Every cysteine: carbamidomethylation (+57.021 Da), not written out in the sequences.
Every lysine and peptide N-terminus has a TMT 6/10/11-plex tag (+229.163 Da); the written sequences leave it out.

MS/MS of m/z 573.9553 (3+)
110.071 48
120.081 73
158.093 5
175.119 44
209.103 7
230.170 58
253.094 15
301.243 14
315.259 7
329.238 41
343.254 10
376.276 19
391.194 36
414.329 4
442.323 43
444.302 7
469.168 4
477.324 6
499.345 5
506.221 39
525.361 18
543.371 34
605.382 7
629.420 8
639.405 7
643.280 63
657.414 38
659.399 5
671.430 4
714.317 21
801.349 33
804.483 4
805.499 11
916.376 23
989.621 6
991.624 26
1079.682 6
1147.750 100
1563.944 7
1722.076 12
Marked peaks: 110.071 immonium H, 120.081 immonium F, 158.093 y1-NH3+, 175.119 y1+, 209.103 internal AH, 230.170 tag ion, 253.094 internal HD, 301.243 a1+, 329.238 b1+, 391.194 y3+, 414.329 a2+, 442.323 b2+, 469.168 internal HDTD, 506.221 y4+, 525.361 b3-H2O+, 543.371 b3+, 629.420 a4+, 639.405 b4-H2O+, 643.280 y5+, 657.414 b4+, 714.317 y6+, 801.349 y7+, 804.483 b5+, 916.376 y8+
Suggested sequence: VITNFN[+0.9840]SAHDTDR
Conf.: confident, 99%
Elemental formula: C70[13C]4H115N20[15N]O26; Calculated monoisotopic mass: 1718.8427 Da; Error: +0.8 ppm; Matched intensity: 74%; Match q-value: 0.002; Protein's organism: Homo sapiens; Residues the ladder does not order: T11-D12

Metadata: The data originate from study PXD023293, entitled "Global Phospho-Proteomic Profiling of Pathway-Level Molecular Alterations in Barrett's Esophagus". Source organism: Homo sapiens. Biopsies lysed in 8 M urea, homogenized, reduced/alkylated, trypsin digested, TMT-11plex labelled and pooled; offline reverse-phase fractionation (discovery cohort); TiO2 phosphopeptide enrichment; Easy nLC 1200 nanoflow LC on Q Exactive HF-X, HCD; MaxQuant search. The sample: material: esophageal biopsy; multiplexed: Barrett's esophagus, paired adjacent normal and non-Barrett's control biopsies. The digest was prepared with trypsin. Tandem mass spectra were obtained on Q Exactive HF-X. Charge deconvolution was applied to those fragments whose charge was readable.